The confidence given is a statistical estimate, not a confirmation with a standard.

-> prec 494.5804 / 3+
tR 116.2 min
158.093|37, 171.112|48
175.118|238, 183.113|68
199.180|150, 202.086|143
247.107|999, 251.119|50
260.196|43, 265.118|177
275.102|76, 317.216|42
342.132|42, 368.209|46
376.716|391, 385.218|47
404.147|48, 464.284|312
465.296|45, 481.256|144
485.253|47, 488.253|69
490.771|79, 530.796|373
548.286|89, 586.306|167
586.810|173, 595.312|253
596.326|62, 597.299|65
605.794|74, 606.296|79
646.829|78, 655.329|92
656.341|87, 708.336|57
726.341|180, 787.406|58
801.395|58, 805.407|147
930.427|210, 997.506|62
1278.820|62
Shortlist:
1) EYEVRPEDFGIK | almost certain, 99%
Mods: none; Molecular formula: C67H100N16O22; Monoisotopic mass: 1480.7198 Da; Share of listed intensity explained: 36%; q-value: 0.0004; From protein: Anthranilate phosphoribosyltransferase (trpD, P20574); Order not fixed by the main ion series: E1-Y2, P6-D8, I11-K12
Marked peaks: y9(2+) (530.796) | y4 (464.284) | y10(2+) (595.312) | a2 (265.118) | y10-H2O(2+) iso1 (586.810) | y10-H2O(2+) (586.306) | y7 (805.407) | y8(2+) (481.256) | b2-H2O (275.102) | y7-H2O (787.406) | b3-H2O (404.147) | int(EVR) (385.218) | y2 (260.196) | y3 (317.216)

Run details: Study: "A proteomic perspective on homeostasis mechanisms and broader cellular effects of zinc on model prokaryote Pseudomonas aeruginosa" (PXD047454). The biological material was derived from Pseudomonas aeruginosa PAO1. Protease: trypsin. These spectra were measured on Q Exactive.